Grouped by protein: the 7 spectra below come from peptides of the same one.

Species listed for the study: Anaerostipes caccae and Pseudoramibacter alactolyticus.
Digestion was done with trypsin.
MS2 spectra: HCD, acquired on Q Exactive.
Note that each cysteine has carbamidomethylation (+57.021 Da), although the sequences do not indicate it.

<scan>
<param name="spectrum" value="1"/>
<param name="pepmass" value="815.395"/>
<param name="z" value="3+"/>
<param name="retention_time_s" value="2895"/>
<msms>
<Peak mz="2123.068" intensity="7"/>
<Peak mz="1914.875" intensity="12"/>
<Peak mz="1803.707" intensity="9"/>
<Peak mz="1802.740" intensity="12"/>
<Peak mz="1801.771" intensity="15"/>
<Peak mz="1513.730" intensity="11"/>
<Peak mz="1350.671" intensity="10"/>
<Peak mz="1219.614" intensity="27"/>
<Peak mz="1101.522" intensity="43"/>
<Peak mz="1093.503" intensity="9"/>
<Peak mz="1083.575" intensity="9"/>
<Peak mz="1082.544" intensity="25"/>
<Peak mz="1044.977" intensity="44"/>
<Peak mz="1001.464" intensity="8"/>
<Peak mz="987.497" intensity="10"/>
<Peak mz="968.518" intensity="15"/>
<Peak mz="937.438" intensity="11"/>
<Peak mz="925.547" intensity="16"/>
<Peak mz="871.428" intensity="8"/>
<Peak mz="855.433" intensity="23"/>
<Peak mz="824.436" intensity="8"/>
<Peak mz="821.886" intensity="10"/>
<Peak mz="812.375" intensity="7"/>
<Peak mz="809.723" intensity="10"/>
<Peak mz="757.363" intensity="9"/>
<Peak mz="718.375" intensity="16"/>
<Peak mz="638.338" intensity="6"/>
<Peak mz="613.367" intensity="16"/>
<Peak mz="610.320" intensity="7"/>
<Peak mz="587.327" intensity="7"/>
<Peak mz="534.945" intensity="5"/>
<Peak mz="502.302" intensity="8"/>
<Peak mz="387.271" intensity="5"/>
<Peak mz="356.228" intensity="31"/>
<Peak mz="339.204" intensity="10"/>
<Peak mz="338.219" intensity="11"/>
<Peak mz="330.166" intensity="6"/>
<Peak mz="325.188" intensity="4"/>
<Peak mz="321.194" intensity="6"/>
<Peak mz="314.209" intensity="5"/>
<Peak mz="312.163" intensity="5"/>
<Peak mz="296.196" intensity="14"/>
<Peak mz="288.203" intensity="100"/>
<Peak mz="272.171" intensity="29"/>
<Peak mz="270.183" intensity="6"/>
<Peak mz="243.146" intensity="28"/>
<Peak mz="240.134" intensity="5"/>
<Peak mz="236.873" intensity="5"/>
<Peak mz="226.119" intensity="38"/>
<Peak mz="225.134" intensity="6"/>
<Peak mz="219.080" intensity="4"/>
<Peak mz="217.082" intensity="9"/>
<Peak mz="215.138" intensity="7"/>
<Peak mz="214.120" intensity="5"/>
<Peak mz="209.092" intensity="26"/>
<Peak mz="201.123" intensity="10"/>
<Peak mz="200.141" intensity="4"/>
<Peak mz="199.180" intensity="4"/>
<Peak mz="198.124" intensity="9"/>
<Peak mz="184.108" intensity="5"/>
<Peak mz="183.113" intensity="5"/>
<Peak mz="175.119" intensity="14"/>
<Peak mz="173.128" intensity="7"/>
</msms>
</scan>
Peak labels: 175.119 -> y1 +R | 288.203 -> y2 +I | 502.302 -> y4 +VD | 718.375 -> y6 +SE | 855.433 -> y7 +H | 968.518 -> y8 +L | 1219.614 -> y10 +HN | 610.320 -> y10²⁺ | 1350.671 -> y11 +M | 1513.730 -> y12 +Y | 757.363 -> y12²⁺ | 821.886 -> y13²⁺ +E | 871.428 -> y14²⁺ +V | 1001.464 -> y16²⁺ +EM | 1044.977 -> y17²⁺ +S | 1101.522 -> y18²⁺ +I | 243.146 -> b2 +NK | 356.228 -> b3 +I | 225.134 -> b2-H2O | 226.119 -> b2-NH3 | 338.219 -> b3-H2O | 339.204 -> b3-NH3 | 809.723 -> precursor-NH3³⁺ | 173.128 -> IS-CO internal | 183.113 -> IS-H2O internal | 201.123 -> IS internal | 217.082 -> SE internal | 330.166 -> ISE internal
Peptide candidates:
- NKISEMVEYMHNLHSEVDIR - confident, 99%

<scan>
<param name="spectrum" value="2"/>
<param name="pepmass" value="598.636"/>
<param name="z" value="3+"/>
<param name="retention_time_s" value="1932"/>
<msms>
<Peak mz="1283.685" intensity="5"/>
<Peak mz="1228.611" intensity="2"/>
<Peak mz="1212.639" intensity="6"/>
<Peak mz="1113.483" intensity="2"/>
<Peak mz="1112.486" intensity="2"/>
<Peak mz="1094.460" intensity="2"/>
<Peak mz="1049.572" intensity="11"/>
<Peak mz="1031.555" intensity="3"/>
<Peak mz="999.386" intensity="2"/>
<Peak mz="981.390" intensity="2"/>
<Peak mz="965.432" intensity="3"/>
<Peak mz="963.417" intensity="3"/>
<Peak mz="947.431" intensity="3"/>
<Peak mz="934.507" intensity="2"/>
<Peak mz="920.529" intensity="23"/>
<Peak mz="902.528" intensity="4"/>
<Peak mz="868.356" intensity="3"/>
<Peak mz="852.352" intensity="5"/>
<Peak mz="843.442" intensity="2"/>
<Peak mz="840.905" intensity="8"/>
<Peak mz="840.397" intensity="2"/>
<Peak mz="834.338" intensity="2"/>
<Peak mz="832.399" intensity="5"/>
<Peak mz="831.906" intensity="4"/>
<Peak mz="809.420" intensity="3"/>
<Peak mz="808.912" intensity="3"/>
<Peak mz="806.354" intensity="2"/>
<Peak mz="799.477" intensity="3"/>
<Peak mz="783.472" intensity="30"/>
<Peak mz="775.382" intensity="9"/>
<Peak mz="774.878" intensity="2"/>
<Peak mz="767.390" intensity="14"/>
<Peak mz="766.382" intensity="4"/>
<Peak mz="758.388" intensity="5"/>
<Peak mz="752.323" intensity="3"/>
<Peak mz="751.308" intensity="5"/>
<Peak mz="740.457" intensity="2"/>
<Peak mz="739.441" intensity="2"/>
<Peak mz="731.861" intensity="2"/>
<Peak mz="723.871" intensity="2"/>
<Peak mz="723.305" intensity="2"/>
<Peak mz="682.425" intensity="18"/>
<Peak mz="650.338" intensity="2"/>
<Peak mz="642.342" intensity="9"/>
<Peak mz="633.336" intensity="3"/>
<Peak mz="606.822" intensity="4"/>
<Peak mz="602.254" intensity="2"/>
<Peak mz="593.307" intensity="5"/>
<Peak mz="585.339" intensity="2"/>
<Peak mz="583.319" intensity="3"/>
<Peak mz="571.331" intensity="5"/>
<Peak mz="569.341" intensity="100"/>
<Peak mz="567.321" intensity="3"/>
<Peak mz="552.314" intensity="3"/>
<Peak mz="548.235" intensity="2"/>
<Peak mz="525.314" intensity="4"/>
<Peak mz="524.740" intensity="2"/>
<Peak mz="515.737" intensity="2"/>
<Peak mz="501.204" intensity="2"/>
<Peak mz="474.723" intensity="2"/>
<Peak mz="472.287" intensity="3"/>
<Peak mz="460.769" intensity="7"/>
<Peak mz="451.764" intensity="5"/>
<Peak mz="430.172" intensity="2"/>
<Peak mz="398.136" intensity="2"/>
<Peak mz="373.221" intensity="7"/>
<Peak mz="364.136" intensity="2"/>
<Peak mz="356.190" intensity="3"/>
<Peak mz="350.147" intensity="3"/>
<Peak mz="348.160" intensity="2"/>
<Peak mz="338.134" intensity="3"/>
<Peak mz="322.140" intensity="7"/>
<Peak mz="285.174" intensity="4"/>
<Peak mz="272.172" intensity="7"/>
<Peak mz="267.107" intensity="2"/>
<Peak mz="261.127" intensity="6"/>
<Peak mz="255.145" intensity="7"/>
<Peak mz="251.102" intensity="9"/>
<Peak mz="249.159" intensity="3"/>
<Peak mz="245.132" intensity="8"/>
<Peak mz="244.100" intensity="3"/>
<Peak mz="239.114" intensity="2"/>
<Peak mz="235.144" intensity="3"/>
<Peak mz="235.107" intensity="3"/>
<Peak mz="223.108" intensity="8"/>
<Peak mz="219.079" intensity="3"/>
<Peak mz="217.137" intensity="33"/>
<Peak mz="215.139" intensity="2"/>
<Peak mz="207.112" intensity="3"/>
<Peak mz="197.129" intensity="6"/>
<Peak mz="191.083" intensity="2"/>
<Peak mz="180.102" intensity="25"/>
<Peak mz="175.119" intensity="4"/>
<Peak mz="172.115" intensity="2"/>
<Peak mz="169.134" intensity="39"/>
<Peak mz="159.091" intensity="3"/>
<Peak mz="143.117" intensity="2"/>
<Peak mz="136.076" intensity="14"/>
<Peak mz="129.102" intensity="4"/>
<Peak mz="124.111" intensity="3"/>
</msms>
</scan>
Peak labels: 175.119 -> y1 +R | 272.172 -> y2 +P | 373.221 -> y3 +T | 472.287 -> y4 +V | 569.341 -> y5 +P | 285.174 -> y5²⁺ | 682.425 -> y6 +I | 783.472 -> y7 +T | 920.529 -> y8 +H | 460.769 -> y8²⁺ | 1049.572 -> y9 +E | 1212.639 -> y10 +Y | 606.822 -> y10²⁺ | 1283.685 -> y11 +A | 642.342 -> y11²⁺ | 723.871 -> y12²⁺ +Y | 767.390 -> y13²⁺ +S | 840.905 -> y14²⁺ +M[Oxidation] | 261.127 -> b2 +IM[Oxidation] | 348.160 -> b3 +S | 255.145 -> y2-NH3 | 356.190 -> y3-NH3 | 552.314 -> y5-NH3 | 902.528 -> y8-H2O | 451.764 -> y8-H2O²⁺ | 1031.555 -> y9-H2O | 633.336 -> y11-H2O²⁺ | 758.388 -> y13-H2O²⁺ | 808.912 -> y14-CH4SO²⁺ | 831.906 -> y14-H2O²⁺ | 832.399 -> y14-NH3²⁺ | 197.129 -> b2-CH4SO | 947.431 -> b8-CH4SO | 1094.460 -> b9-H2O | 207.112 -> YA-CO internal | 215.139 -> TI internal | 223.108 -> SY-CO internal | 235.107 -> YA internal | 239.114 -> HT internal | 251.102 -> SY internal | 267.107 -> EH internal | 322.140 -> SYA internal | 398.136 -> M[Oxidation]SY internal | 430.172 -> YEH internal | 136.076 -> immonium Y | 809.420 -> y14-CH4SO²⁺ M+1
Peptide candidates:
- IM[Oxidation]SYAYEHTIPVTPR - confident, 99%

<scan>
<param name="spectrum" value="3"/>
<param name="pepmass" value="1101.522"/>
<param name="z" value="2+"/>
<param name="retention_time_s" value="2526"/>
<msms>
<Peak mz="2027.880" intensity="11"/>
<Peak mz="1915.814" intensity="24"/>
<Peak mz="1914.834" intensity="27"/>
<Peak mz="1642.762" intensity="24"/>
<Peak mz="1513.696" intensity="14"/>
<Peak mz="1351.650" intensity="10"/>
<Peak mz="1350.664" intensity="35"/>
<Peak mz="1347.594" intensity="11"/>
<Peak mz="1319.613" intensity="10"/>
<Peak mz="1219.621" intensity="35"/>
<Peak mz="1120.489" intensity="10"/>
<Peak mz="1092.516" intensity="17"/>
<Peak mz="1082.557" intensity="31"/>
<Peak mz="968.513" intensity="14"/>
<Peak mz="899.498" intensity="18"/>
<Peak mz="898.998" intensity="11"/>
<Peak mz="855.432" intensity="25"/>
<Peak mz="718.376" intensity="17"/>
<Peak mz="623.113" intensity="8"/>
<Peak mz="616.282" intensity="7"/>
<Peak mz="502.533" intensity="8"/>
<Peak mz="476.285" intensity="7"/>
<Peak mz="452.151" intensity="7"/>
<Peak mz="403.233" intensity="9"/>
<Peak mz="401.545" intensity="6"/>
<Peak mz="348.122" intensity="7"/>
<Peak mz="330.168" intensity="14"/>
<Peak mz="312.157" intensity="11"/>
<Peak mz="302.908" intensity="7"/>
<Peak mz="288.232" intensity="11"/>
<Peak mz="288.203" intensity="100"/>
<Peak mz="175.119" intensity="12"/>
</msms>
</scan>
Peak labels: 175.119 -> y1 +R | 288.203 -> y2 +I | 403.233 -> y3 +D | 718.376 -> y6 +SEV | 855.432 -> y7 +H | 968.513 -> y8 +L | 1082.557 -> y9 +N | 1219.621 -> y10 +H | 1350.664 -> y11 +M | 1513.696 -> y12 +Y | 1642.762 -> y13 +E | 330.168 -> b3 +ISE | 1120.489 -> b9 | 1347.594 -> b11 +NL | 1914.834 -> b16 | 2027.880 -> b17 +I | 312.157 -> b3-H2O | 1319.613 -> a11 | 1092.516 -> precursor-H2O²⁺ | 348.122 -> SEM internal
Peptide candidates:
- ISEMVEYMHNLHSEVDIR - confident, 99%

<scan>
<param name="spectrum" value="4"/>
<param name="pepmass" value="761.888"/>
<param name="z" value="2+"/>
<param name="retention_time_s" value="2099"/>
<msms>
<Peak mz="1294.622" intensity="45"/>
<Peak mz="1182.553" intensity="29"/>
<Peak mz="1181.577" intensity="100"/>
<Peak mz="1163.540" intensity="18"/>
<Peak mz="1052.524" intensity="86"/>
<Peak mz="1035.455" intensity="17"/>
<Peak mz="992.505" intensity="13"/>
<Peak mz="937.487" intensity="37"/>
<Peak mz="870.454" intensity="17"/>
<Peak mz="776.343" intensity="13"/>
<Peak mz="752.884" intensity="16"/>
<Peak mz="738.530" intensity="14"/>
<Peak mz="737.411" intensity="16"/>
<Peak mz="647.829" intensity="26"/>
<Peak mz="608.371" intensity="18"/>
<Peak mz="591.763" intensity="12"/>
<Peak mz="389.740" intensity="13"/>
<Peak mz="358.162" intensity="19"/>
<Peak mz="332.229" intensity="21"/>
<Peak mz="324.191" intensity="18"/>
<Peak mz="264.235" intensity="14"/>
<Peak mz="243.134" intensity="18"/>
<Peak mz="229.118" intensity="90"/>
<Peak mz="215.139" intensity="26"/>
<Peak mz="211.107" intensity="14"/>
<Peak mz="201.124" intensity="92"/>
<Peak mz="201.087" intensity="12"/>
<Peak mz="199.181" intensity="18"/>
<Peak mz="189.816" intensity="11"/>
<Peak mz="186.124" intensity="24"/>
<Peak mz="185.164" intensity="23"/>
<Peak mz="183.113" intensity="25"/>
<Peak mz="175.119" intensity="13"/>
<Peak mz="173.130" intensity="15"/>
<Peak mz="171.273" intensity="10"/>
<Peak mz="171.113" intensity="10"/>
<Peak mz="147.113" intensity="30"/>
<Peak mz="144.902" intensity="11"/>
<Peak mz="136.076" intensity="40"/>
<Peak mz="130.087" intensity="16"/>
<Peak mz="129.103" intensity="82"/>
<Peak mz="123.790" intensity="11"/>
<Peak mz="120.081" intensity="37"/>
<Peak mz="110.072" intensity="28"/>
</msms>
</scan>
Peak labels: 147.113 -> y1 +K | 332.229 -> y3 +GK | 608.371 -> y5 +YL | 737.411 -> y6 +E | 937.487 -> y8 +AE | 1052.524 -> y9 +D | 1181.577 -> y10 +E | 647.829 -> y11²⁺ +I | 229.118 -> b2 +EV | 129.103 -> y1-H2O | 130.087 -> y1-NH3 | 1163.540 -> y10-H2O | 211.107 -> b2-H2O | 324.191 -> b3-H2O | 201.124 -> a2 | 752.884 -> precursor-H2O²⁺ | 171.113 -> LG internal | 186.124 -> GK internal | 201.087 -> AE internal | 215.139 -> IE-CO internal | 243.134 -> IE internal | 358.162 -> IED internal | 136.076 -> immonium Y
Peptide candidates:
- EVIEDAEEYLGKK - confident, 99%

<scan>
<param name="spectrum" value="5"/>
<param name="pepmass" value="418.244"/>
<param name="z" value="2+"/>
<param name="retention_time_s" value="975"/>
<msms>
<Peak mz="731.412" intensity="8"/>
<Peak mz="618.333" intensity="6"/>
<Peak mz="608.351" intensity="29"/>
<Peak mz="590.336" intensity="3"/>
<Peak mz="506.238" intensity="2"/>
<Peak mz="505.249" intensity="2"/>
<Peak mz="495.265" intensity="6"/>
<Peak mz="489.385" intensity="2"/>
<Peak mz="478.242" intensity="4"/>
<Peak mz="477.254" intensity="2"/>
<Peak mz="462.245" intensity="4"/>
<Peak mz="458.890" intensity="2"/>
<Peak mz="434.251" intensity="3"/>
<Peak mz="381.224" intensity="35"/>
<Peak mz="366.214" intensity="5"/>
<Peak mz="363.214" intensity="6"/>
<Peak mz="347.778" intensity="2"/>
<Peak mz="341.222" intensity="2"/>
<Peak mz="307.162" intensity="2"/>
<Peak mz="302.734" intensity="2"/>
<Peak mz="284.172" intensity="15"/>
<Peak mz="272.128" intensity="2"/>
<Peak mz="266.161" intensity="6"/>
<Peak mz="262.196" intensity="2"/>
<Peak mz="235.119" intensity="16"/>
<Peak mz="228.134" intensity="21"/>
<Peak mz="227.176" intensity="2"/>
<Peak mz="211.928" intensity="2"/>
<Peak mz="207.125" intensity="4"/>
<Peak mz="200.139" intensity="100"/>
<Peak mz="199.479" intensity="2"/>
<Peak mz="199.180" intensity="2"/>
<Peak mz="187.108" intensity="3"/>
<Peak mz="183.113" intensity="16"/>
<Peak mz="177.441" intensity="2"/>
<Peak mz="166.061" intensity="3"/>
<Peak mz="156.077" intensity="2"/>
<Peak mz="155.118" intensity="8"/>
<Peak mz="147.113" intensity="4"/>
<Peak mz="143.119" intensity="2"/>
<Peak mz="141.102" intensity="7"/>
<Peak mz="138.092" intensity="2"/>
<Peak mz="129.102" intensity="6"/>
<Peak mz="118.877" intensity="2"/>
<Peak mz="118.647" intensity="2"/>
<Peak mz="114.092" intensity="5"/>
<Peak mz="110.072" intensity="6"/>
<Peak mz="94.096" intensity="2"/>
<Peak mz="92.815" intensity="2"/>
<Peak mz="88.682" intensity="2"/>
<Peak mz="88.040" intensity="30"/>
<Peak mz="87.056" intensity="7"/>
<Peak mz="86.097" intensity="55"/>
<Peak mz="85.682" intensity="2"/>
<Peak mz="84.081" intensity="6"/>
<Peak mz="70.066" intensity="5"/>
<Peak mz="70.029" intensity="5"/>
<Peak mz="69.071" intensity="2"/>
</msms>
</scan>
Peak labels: 147.113 -> y1 +K | 284.172 -> y2 +H | 381.224 -> y3 +P | 495.265 -> y4 +N | 608.351 -> y5 +L | 228.134 -> b2 +NI | 341.222 -> b3 +L | 129.102 -> y1-H2O | 266.161 -> y2-H2O | 363.214 -> y3-H2O | 477.254 -> y4-H2O | 478.242 -> y4-NH3 | 87.056 -> a1 | 200.139 -> a2 | 199.180 -> IL-CO internal | 207.125 -> PH-CO internal | 227.176 -> IL internal | 235.119 -> PH internal | 462.245 -> LNPH internal | 70.066 -> immonium P | 84.081 -> immonium K-NH3 | 86.097 -> immonium L/I | 110.072 -> immonium H
Peptide candidates:
- NILNPHK - confident, 99%

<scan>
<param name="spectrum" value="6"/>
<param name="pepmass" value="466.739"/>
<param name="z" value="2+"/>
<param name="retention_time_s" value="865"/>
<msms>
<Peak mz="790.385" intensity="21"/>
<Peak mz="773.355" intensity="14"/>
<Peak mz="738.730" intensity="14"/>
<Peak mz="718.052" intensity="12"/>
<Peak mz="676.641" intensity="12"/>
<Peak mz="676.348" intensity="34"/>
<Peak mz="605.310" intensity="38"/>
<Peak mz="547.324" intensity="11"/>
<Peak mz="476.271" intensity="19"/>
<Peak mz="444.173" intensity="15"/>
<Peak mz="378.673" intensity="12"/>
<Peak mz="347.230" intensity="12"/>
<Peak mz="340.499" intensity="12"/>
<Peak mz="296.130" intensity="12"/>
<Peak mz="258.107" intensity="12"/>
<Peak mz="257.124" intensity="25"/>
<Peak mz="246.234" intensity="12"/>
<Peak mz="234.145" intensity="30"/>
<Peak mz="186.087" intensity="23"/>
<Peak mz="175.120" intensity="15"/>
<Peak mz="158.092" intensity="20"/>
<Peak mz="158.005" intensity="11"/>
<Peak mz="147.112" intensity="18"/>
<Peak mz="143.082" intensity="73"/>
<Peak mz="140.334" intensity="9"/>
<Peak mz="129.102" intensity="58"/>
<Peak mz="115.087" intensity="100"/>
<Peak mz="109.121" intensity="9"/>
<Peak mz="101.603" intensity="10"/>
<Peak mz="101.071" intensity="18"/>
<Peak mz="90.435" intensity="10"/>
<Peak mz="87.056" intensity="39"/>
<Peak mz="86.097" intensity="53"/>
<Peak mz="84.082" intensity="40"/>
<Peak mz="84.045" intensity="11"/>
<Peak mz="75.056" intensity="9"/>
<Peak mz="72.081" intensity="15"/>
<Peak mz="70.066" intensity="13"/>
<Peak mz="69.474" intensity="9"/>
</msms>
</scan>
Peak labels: 147.112 -> y1 +K | 234.145 -> y2 +S | 347.230 -> y3 +I | 476.271 -> y4 +E | 605.310 -> y5 +E | 676.348 -> y6 +A | 790.385 -> y7 +N | 143.082 -> b2 +AA | 257.124 -> b3 +N | 129.102 -> y1-H2O | 773.355 -> y7-NH3 | 115.087 -> a2 | 158.092 -> AN-CO internal | 186.087 -> AN internal | 444.173 -> NAEE internal | 84.045 -> immonium E-H2O | 84.082 -> immonium K-NH3 | 86.097 -> immonium L/I | 87.056 -> immonium N
Peptide candidates:
- AANAEEISK - confident, 99%

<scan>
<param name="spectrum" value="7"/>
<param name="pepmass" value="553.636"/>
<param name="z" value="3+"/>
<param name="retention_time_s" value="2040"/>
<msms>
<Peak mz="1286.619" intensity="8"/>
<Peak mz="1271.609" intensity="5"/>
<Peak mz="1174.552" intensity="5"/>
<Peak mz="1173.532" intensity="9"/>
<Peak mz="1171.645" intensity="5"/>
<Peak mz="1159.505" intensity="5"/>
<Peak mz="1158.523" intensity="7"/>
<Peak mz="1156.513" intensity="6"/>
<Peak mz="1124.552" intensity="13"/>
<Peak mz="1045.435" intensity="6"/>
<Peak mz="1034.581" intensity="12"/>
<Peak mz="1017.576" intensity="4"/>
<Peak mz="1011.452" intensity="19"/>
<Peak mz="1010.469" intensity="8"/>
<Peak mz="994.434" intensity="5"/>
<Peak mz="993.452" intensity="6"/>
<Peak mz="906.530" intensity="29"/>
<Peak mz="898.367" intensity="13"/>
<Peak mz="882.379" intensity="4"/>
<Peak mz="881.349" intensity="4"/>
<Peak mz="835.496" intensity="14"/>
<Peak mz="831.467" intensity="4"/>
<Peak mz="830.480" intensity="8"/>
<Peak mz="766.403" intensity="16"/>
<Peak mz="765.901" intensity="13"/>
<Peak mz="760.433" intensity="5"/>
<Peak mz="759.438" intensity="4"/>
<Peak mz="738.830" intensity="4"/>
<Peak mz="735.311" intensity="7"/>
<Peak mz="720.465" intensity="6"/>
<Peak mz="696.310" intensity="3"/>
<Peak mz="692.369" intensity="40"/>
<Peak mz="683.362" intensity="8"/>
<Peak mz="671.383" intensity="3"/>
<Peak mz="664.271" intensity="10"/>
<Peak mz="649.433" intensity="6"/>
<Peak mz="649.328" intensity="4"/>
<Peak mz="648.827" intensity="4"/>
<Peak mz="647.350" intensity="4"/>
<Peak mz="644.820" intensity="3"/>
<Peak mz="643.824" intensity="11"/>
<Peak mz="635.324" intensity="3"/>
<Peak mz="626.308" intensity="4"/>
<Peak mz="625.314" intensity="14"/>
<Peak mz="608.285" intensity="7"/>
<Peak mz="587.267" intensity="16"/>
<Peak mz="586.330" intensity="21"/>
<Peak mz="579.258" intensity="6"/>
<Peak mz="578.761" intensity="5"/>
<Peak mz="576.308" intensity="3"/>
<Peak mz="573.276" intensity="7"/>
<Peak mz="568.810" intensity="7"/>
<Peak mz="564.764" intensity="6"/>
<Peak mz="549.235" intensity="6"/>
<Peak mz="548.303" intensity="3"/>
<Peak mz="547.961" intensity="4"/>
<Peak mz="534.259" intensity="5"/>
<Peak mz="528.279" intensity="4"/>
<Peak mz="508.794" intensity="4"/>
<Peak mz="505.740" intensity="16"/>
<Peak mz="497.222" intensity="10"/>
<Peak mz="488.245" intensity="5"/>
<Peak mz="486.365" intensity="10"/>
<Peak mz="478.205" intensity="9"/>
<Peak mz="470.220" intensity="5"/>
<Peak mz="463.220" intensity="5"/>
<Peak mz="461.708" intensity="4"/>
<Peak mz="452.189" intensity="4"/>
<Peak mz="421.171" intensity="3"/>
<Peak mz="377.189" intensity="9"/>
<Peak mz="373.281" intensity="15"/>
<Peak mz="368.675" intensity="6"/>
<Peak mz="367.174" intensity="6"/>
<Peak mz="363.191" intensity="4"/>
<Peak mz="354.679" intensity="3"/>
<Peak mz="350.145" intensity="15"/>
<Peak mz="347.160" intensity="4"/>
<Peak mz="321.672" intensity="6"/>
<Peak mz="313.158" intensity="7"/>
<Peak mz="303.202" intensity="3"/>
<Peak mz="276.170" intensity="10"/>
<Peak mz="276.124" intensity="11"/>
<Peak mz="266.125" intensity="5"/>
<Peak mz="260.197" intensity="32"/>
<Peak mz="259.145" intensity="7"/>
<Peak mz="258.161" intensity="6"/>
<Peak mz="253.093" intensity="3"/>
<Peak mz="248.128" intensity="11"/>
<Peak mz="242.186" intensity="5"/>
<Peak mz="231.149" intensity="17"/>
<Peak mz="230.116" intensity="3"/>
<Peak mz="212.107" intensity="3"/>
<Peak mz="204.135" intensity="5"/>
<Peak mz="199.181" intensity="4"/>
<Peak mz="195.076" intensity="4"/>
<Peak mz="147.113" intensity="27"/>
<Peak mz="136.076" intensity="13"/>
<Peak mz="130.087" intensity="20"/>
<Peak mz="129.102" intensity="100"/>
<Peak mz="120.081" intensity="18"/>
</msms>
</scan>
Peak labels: 147.113 -> y1 +K | 260.197 -> y2 +L | 373.281 -> y3 +L | 486.365 -> y4 +L | 649.433 -> y5 +Y | 720.465 -> y6 +A | 835.496 -> y7 +D | 906.530 -> y8 +A | 1034.581 -> y9 +Q | 1171.645 -> y10 +H | 586.330 -> y10²⁺ | 692.369 -> y12²⁺ +PD | 765.901 -> y13²⁺ +F | 276.170 -> b2 +KF | 488.245 -> b4 +PD | 625.314 -> b5 +H | 313.158 -> b5²⁺ | 377.189 -> b6²⁺ +Q | 470.220 -> b8²⁺ +AD | 1010.469 -> b9 +A | 505.740 -> b9²⁺ | 1173.532 -> b10 +Y | 587.267 -> b10²⁺ | 1286.619 -> b11 +L | 129.102 -> y1-H2O | 130.087 -> y1-NH3 | 242.186 -> y2-H2O | 508.794 -> y9-H2O²⁺ | 635.324 -> y11-NH3²⁺ | 683.362 -> y12-H2O²⁺ | 258.161 -> b2-H2O | 259.145 -> b2-NH3 | 608.285 -> b5-NH3 | 368.675 -> b6-NH3²⁺ | 461.708 -> b8-NH3²⁺ | 993.452 -> b9-NH3 | 497.222 -> b9-NH3²⁺ | 1156.513 -> b10-NH3 | 578.761 -> b10-NH3²⁺ | 547.961 -> precursor-NH3³⁺ | 253.093 -> DH internal | 266.125 -> HQ internal | 350.145 -> PDH internal | 421.171 -> ADAY internal | 452.189 -> DHQA internal | 463.220 -> DAYL internal | 478.205 -> PDHQ internal | 664.271 -> PDHQAD internal | 120.081 -> immonium F | 136.076 -> immonium Y | 579.258 -> b10-NH3²⁺ M+1 | 766.403 -> y13²⁺ M+1
Peptide candidates:
- KFPDHQADAYLLLK - confident, 99%

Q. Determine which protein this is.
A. Glycolate oxidase, subunit GlcD (ANACAC_01353, B0MCR1, Anaerostipes caccae).

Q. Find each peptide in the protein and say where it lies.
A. AANAEEISK (52-60), IMSYAYEHTIPVTPR (61-75), EVIEDAEEYLGKK (260-272), KFPDHQADAYLLLK (272-285), NKISEMVEYMHNLHSEVDIR (353-372), ISEMVEYMHNLHSEVDIR (355-372), NILNPHK (457-463).

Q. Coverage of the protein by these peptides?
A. 77 of the 467 residues, or 16%.